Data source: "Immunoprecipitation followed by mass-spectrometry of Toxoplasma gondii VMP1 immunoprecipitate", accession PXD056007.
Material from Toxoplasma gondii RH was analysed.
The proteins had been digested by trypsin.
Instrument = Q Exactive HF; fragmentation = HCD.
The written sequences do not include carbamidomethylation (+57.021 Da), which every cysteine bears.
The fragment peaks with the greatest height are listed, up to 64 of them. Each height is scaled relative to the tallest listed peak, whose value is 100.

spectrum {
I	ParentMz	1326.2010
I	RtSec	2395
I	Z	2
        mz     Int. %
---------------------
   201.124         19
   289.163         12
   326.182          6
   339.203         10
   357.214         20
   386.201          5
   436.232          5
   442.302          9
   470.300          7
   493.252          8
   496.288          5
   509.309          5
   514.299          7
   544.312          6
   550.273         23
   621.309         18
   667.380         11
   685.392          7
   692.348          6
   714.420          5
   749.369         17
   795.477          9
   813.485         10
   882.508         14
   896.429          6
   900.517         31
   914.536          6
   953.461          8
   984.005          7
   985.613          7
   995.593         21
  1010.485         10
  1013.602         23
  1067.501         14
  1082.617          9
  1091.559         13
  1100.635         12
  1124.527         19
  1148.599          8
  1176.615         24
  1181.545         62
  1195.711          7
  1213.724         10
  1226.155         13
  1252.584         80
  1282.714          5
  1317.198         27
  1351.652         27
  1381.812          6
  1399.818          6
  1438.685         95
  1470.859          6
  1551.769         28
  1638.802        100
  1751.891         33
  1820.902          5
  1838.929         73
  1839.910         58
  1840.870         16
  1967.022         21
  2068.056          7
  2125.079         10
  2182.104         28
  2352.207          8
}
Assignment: SLVGLGGTKSISISVAGGGGGFGAAGGFGGR
Estimated probability: 99%
Modified residues: none | Precursor error: +1.8 ppm | Bond coverage: 26 of 30 | Neutral mass: 2650.387 Da
Ion assignments:
m/z 289.163: y3
m/z 436.232: y4
m/z 493.252: y5
m/z 550.273: y6
m/z 621.309: y7
m/z 692.348: y8
m/z 749.369: y9
m/z 953.461: y11
m/z 1010.485: y12
m/z 1067.501: y13
m/z 1124.527: y14
m/z 1181.545: y15
m/z 1252.584: y16
m/z 1351.652: y17
m/z 1438.685: y18
m/z 1551.769: y19
m/z 1638.802: y20
m/z 1751.891: y21
m/z 1838.929: y22
m/z 1967.022: y23
m/z 984.005: y23++
m/z 2068.056: y24
m/z 2125.079: y25
m/z 2182.104: y26
m/z 1091.559: y26++
m/z 2352.207: y28
m/z 1176.615: y28++
m/z 201.124: b2
m/z 357.214: b4
m/z 470.300: b5
m/z 685.392: b8
m/z 813.485: b9
m/z 900.517: b10
m/z 1013.602: b11
m/z 1100.635: b12
m/z 1213.724: b13
m/z 1399.818: b15
m/z 1470.859: b16
m/z 1820.902: y22-H2O
m/z 339.203: b4-H2O
m/z 509.309: b6-H2O
m/z 667.380: b8-H2O
m/z 795.477: b9-H2O
m/z 882.508: b10-H2O
m/z 995.593: b11-H2O
m/z 1082.617: b12-H2O
m/z 1195.711: b13-H2O
m/z 1381.812: b15-H2O
m/z 442.302: a5
m/z 985.613: a11
m/z 1317.198: prec-H2O++